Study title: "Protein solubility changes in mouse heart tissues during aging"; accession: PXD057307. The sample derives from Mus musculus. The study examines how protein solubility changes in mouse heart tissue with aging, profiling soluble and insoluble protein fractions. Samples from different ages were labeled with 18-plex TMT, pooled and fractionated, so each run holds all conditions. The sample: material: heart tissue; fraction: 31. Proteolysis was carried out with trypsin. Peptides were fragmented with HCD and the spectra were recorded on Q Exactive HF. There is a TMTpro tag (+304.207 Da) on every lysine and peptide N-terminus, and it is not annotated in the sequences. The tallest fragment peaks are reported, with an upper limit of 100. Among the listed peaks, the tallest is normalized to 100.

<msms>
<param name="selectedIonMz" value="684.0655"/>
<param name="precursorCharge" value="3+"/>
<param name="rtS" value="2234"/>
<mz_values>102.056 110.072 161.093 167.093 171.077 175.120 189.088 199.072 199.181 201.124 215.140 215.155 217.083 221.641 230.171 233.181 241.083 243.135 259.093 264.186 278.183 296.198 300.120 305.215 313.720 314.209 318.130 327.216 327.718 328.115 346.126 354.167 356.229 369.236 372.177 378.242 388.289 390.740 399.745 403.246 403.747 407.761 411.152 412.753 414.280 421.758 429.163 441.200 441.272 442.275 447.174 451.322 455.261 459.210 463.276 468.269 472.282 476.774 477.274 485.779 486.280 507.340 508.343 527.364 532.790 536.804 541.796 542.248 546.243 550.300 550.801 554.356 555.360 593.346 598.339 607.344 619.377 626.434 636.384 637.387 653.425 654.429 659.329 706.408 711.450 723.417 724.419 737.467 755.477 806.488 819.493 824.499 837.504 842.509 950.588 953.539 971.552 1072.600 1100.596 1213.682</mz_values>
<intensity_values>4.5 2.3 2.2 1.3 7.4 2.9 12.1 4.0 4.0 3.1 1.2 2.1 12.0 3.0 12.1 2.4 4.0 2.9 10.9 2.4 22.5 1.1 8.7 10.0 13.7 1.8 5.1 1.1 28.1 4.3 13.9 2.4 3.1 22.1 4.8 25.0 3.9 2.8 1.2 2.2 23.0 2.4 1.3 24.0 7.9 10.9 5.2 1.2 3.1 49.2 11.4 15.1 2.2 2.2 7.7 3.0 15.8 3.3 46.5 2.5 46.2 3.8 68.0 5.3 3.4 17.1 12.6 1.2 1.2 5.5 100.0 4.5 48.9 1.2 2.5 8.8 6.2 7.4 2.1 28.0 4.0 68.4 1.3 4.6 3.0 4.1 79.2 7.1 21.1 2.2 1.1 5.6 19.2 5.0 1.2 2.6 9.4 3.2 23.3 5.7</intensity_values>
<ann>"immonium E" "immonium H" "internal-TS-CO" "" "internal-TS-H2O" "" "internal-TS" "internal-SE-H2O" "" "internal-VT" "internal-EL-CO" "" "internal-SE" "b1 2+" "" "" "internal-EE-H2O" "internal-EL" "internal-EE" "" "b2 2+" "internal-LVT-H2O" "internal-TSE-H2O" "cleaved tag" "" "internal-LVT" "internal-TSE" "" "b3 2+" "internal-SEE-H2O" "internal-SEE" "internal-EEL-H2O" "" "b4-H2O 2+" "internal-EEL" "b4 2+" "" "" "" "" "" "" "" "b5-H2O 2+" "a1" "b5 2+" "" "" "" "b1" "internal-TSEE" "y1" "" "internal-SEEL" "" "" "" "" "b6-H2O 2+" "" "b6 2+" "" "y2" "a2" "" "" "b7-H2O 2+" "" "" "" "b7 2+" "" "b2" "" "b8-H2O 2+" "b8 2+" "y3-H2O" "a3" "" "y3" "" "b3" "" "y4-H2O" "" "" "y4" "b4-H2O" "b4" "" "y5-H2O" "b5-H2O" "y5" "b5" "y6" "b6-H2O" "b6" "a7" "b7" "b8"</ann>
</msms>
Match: HLVTSEELISEGK
Match confidence: confident
Mods: only the fixed ones
Precursor error: +7.0 ppm
Explained intensity: 84%
Bond coverage: 12 of 12
Protein match: ADP-sugar pyrophosphatase (Nudt5, Q9JKX6)
Protein positions: 14-26
Protein's organism: Mus musculus
Neutral mass: 2049.175 Da
Residues the ladder does not order: none